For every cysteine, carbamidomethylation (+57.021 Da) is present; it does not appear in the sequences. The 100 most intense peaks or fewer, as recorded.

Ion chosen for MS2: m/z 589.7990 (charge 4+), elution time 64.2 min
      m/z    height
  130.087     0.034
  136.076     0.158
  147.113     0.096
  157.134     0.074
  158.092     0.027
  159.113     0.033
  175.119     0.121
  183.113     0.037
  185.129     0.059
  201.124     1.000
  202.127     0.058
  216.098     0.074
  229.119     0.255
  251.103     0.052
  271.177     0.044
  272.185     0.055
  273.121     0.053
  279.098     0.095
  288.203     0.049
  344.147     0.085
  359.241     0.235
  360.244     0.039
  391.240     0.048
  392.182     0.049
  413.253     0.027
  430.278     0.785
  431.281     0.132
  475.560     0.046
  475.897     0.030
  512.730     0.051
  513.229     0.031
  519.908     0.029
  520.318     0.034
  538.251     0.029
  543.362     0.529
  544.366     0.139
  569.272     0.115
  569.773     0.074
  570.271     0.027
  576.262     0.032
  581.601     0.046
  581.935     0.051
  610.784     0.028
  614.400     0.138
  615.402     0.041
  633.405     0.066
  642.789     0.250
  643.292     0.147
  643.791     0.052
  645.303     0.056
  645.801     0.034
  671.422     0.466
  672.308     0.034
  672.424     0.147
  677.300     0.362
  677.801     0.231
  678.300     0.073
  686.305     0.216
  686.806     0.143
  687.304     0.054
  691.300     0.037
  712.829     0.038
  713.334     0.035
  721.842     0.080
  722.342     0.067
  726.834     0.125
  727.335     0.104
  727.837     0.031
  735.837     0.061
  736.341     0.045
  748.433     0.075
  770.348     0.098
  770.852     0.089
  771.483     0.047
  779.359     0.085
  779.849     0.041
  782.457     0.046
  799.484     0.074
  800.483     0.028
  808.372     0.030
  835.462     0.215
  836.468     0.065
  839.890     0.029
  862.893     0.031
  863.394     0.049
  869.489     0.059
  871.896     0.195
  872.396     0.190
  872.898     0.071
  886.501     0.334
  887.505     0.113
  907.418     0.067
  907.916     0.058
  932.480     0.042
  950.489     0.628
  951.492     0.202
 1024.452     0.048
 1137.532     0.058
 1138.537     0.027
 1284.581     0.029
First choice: YDLAAHHSELM(ox)SVSQGAIAALR
Probability correct: 0.99
Modified residues: oxidation on M11; Molecular formula: C101H162N30O33S; Monoisotopic mass: 2355.1641 Da; Mass error: +1.2 ppm; Matched intensity: 76%; Bonds covered: 16 of 21; Protein: Carboxypeptidase B (cpb1, F1QJN9); Residues: 317-338; Taxon: Danio rerio; Precursor neutral mass: 2355.167 Da; Stretches of unproven order: Y1-D2, A4-H7, S8-E9
Fragment annotation: 136.076 = imm Y, 157.134 = internal LA-28, 158.092 = y1-17, 175.119 = y1, 185.129 = internal LA, 201.124 = internal DL-28, 202.127 = internal DL-28 iso1, 216.098 = internal SQ, 229.119 = internal DL, 251.103 = a2, 271.177 = y2-17, 272.185 = y5(2+), 273.121 = internal SQG, 279.098 = b2, 288.203 = y2, 359.241 = y3, 360.244 = y3 iso1, 392.182 = b3, 413.253 = y4-17, 430.278 = y4, 431.281 = y4 iso1, 512.730 = b9(2+), 513.229 = b9(2+) iso1, 519.908 = b14(3+), 543.362 = y5, 544.366 = y5 iso1, 569.272 = b10(2+), 569.773 = b10(2+) iso1, 570.271 = b10(2+) iso2, 581.601 = b16(3+), 581.935 = b16(3+) iso1, 614.400 = y6, 615.402 = y6 iso1, 642.789 = b11(2+), 643.292 = b11(2+) iso1, 643.791 = b11(2+) iso2, 671.422 = y7, 672.424 = y7 iso1, 677.300 = b12-18(2+), 677.801 = b12-18(2+) iso1, 678.300 = b12-18(2+) iso2, 686.305 = b12(2+), 686.806 = b12(2+) iso1, 687.304 = b12(2+) iso2, 726.834 = b13-18(2+), 727.335 = b13-18(2+) iso1, 727.837 = b13-18(2+) iso2, 735.837 = b13(2+), 736.341 = b13(2+) iso1, 770.348 = b14-18(2+), 770.852 = b14-18(2+) iso1, 779.359 = b14(2+), 782.457 = y8-17, 799.484 = y8, 800.483 = y8 iso1, 808.372 = b7, 862.893 = b16-18(2+), 863.394 = b16-18(2+) iso1, 869.489 = y9-17, 871.896 = b16(2+), 872.396 = b16(2+) iso1, 872.898 = b16(2+) iso2, 907.418 = b17(2+), 907.916 = b17(2+) iso1, 1024.452 = b9, 1137.532 = b10, 1138.537 = b10 iso1, 1284.581 = b11

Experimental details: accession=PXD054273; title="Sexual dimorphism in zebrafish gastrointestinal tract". Sample source (organism): Danio rerio. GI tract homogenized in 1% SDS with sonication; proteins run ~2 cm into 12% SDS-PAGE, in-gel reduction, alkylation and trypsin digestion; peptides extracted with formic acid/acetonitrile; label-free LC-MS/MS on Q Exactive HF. Digestion protease: trypsin. Which instrument and fragmentation? Q Exactive HF and HCD.